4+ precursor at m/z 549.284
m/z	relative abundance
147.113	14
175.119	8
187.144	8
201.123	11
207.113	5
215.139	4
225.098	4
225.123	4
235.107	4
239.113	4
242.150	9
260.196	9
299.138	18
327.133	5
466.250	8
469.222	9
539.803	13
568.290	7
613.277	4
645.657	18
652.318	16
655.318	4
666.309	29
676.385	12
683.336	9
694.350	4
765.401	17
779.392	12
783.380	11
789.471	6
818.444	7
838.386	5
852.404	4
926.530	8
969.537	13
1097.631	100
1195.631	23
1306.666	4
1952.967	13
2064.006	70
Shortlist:
1. IQEYSHLQPGDHLTDVTLK (90%)
Mods: none; Monoisotopic mass: 2193.1066 Da; Bond coverage: 8 of 18; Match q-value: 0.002; Source protein: Lysine--tRNA ligase (Kars1, Q99MN1); Location: 107-125; Species: Mus musculus; Peptide ends: one end was not made by the enzyme
Fragment ions: y1 (147.113) | internal LT-CO (187.144) | internal VT (201.123) | internal LT (215.139) | internal SH (225.098) | b2-NH3 (225.123) | b2 (242.150) | y2 (260.196) | b12+++ (469.222) | y6 (676.385) | b18+++ (683.336) | y18+++ (694.350) | y7 (789.471) | y8 (926.530) | y11 (1195.631) | y12-NH3 (1306.666) | y17 (1952.967) | y18-NH3 (2064.006)

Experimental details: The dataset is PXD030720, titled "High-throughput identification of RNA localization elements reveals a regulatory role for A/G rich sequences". Sample origin: Mus musculus. The study identifies RNA sequence elements in mouse 3′ UTRs that direct transcripts to neurites, using a massively parallel reporter assay in neuronal cell lines. Proteins binding the identified localization elements were found by pull-down with desthiobiotinylated RNA probes from lysates of differentiated CAD or N2a cells, followed by LC-MS/MS. Experimental condition: material: RNA pull-down eluate from differentiated neuronal cell lysate; extract: desthiobiotinylated RNA affinity purification. Digestion: trypsin. The experiment used Q Exactive HF as its mass spectrometer. Note that fragments of known charge are reported as if singly charged.